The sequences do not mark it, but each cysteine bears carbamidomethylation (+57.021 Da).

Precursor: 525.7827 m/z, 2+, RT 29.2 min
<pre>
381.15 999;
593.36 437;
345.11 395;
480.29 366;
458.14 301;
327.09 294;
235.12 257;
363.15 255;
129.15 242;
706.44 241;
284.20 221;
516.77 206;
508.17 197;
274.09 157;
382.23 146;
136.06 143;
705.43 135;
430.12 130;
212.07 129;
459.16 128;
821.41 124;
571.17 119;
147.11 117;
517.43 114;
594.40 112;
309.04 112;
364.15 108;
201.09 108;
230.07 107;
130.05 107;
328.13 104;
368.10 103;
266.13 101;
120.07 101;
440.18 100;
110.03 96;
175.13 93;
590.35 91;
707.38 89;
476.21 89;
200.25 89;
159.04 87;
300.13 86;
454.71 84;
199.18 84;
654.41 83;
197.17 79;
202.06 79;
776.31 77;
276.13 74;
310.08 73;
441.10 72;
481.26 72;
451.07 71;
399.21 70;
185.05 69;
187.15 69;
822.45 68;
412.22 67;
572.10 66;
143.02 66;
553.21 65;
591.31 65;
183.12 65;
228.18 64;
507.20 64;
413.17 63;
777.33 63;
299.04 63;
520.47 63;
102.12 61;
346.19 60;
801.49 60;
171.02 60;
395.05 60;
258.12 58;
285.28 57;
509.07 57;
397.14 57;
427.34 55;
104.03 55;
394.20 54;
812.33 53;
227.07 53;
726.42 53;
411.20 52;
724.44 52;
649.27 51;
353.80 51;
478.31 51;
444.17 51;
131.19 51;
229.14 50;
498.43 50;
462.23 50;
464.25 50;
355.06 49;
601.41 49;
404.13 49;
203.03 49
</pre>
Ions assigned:
110.03 immonium H
129.15 y1-H2O
143.02 b1
147.11 y1
212.07 b2-H2O
230.07 b2
266.13 y2-H2O
284.20 y2
327.09 b3-H2O
345.11 b3
363.15 y3-H2O
381.15 y3
382.23 y3 13C
440.18 b4-H2O
454.71 y8^2
458.14 b4
459.16 b4 13C
480.29 y4
481.26 y4 13C
516.77 prec-H2O^2
553.21 b5-H2O
571.17 b5
593.36 y5
594.40 y5 13C
706.44 y6
707.38 y6 13C
821.41 y7
822.45 y7 13C
Peptide candidates:
1) (fo)-NSDIIVPHK, probability 0.85
2) something unlisted, probability 0.15
Formula: C46H75N13O15; Theoretical neutral mass: 1049.5506 Da; Precursor mass error: +0.3 ppm; Explained intensity: 51%; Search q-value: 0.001; From protein: Titin (TTN, Q8WZ42); Position in protein: 1592-1600; Protein's organism: Homo sapiens; Neutral mass: 1049.551 Da

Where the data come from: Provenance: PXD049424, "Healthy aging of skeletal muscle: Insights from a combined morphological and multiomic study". The sample material stems from Homo sapiens. Experimental condition: material: skeletal muscle biopsy; clinical group: healthy (no neuromuscular disorder); extract: whole tissue protein lysate, tryptic digest. Protein digestion was performed with trypsin. Instrument: Orbitrap Fusion Lumos; fragmentation: HCD. The fragment scans are low resolution (about ±0.5 m/z).